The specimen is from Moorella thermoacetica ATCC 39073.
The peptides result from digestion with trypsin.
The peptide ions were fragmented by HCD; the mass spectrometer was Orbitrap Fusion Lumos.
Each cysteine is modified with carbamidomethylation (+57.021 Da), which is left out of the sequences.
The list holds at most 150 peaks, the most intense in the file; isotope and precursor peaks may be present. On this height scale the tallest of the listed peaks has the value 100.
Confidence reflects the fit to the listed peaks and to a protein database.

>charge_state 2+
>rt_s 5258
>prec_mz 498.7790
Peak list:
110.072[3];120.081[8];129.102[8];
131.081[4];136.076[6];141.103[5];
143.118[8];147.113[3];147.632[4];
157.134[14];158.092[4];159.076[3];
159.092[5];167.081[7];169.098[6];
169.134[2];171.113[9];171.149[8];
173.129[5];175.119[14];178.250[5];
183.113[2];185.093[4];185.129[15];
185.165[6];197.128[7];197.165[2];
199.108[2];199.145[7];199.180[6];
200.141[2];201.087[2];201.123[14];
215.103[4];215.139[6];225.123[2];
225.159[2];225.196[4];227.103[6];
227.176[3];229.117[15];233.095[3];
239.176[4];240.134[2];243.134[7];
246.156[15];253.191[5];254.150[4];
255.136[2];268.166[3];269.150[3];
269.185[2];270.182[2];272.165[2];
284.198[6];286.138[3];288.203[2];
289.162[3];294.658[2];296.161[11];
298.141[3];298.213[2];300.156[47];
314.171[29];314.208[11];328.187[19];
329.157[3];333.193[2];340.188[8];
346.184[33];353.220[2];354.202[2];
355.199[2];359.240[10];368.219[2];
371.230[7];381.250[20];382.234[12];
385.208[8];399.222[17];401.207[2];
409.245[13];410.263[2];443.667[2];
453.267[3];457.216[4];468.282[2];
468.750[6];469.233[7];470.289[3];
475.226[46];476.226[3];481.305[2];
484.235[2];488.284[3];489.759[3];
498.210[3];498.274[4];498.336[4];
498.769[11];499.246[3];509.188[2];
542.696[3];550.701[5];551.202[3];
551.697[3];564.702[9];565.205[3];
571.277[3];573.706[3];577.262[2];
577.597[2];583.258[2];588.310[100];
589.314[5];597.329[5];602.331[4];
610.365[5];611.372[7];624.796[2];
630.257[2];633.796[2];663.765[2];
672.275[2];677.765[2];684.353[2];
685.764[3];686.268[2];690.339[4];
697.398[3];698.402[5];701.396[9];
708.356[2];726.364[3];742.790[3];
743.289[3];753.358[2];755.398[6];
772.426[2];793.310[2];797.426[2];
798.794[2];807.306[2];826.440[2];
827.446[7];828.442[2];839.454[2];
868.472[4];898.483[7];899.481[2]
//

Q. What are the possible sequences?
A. [Gln->pyro-Glu]-QIAILEGGGR, 99%

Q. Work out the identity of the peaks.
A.
175.119  y1
289.162  y3
346.184  y4
475.226  y5
588.310  y6
294.658  y6^2
701.396  y7
772.426  y8
225.123  b2
296.161  b3
409.245  b4
158.092  y1-17
329.157  y4-17
457.216  y5-18
755.398  y8-17
197.128  a2
268.166  a3
381.250  a4
298.213  internal IAI
300.156  internal LEG
476.226  y5 iso1
589.314  y6 iso1

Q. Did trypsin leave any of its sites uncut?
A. The peptide contains none.

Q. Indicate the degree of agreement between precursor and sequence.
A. m/z (calc) = 498.7773; error = +3.5 ppm.